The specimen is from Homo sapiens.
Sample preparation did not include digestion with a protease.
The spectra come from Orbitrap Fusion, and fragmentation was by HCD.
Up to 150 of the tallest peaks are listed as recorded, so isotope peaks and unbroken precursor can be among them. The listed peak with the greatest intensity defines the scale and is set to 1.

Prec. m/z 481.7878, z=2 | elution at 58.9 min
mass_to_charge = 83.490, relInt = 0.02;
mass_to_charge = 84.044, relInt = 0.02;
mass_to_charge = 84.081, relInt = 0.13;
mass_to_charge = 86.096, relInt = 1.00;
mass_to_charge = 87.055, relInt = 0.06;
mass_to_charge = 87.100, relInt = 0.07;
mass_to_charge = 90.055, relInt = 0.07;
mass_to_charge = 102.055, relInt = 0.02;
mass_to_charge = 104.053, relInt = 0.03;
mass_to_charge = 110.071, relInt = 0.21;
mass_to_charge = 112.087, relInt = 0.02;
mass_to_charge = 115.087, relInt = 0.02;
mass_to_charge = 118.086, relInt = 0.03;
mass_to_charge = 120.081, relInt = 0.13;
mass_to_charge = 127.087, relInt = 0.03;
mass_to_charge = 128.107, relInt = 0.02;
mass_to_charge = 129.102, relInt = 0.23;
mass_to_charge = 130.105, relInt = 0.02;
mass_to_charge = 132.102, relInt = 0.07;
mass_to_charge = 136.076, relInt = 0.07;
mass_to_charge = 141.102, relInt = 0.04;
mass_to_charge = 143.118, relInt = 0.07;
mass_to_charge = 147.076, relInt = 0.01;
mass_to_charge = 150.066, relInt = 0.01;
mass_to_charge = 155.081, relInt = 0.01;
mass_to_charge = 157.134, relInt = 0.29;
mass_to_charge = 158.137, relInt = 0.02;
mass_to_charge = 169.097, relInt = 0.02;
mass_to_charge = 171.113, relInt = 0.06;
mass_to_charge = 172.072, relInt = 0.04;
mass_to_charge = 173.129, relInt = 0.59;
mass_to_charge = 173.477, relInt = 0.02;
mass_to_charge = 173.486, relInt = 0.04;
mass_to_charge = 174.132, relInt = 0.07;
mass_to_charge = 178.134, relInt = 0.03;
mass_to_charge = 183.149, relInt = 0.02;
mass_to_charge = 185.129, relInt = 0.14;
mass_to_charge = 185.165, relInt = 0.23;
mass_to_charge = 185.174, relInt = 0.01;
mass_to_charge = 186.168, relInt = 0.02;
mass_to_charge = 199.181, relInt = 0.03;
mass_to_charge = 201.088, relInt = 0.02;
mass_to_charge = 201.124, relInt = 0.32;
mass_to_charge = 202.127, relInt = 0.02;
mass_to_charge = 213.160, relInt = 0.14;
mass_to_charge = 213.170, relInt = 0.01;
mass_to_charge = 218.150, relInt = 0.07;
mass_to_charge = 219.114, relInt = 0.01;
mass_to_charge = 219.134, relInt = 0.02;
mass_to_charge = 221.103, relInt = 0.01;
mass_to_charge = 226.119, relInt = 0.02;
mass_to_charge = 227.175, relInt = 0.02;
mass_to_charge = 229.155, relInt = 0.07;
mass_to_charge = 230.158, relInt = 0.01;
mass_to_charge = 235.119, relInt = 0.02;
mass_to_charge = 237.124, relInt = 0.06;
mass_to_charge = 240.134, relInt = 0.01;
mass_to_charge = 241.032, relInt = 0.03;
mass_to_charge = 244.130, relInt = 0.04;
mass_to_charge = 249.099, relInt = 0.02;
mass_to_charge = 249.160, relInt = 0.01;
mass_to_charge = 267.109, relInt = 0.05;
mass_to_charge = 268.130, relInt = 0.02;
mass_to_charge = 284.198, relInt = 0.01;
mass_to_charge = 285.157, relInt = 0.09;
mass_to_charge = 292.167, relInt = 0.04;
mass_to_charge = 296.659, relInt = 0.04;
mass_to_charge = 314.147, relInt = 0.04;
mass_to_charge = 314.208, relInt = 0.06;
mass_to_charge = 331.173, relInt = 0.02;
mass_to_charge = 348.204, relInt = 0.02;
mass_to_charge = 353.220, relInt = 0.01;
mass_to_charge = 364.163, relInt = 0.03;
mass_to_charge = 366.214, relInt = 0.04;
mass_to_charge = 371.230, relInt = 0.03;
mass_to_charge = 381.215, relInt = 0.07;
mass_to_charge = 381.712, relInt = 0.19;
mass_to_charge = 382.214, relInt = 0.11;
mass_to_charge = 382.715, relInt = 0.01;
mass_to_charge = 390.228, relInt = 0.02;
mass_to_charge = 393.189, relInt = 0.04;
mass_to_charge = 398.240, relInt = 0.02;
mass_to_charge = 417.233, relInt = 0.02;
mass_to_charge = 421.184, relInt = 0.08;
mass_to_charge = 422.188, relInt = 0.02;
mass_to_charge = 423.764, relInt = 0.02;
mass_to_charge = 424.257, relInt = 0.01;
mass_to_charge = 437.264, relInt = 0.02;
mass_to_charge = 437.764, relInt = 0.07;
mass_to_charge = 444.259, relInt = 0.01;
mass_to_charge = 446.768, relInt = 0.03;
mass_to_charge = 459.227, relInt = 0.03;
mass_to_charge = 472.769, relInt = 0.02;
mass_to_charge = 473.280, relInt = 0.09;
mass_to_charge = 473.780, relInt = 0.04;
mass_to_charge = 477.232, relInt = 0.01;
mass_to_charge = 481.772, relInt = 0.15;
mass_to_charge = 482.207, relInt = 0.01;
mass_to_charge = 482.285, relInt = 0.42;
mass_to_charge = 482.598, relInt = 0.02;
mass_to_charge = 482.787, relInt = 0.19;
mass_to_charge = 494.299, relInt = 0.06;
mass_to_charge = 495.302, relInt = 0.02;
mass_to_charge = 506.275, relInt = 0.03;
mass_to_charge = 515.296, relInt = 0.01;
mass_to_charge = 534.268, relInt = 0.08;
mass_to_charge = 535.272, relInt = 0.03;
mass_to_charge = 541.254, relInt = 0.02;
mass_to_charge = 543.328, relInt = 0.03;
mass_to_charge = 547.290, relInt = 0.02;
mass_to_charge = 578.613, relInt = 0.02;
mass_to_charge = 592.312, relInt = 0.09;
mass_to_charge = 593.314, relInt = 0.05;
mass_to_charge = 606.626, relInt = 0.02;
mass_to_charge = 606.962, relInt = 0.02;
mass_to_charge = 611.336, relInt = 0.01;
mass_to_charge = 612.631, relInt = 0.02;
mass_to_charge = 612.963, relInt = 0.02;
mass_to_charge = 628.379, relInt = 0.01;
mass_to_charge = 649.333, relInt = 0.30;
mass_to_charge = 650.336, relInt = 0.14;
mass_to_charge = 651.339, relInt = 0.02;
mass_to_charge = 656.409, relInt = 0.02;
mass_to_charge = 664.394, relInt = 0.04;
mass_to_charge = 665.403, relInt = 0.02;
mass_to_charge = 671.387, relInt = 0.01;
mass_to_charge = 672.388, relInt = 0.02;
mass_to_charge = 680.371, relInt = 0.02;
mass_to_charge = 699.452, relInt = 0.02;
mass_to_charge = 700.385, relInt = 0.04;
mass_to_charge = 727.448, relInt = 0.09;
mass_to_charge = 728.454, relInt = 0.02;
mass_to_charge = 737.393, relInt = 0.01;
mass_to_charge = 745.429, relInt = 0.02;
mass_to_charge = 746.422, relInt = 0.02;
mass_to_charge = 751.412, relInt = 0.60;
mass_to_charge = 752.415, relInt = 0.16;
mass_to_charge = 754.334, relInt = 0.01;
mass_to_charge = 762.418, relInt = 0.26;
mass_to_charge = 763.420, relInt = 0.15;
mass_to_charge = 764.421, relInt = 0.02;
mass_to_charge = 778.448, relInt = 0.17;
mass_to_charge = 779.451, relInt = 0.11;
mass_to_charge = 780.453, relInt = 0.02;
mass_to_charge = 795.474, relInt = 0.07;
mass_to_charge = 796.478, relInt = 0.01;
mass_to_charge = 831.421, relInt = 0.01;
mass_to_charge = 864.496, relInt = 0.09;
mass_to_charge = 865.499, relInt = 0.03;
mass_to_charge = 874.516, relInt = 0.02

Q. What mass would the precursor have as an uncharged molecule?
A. The m/z less the proton mass (1.00728), all multiplied by 2, is 961.561 Da.

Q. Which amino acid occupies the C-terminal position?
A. Alanine [A].

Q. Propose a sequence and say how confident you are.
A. ALNGLLYKA (95%)

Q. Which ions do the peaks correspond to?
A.
y1	90.055
y2	218.150
y3	381.215
y4	494.299
y7	778.448
b2	185.129
b7	745.429
b8^2	437.264
y2-17	201.124
a2	157.134
GLL internal	284.198
LNG internal	285.157
LNGL internal	398.240
immonium K-17	84.081
immonium L/I	86.096
immonium N	87.055
immonium Y	136.076
immonium L/I iso1	87.100
a2 iso1	158.137
y2-17 iso1	202.127
y4 iso1	495.302
y7 iso1	779.451
y7 iso2	780.453
Probably co-isolated: SLLGPEHPL, charge 2, m/z 481.77; its peaks: y1 132.102, y2 229.155, b3 314.208, y3 366.214, b4 371.230, y5 592.312, y6 649.333, y7 762.418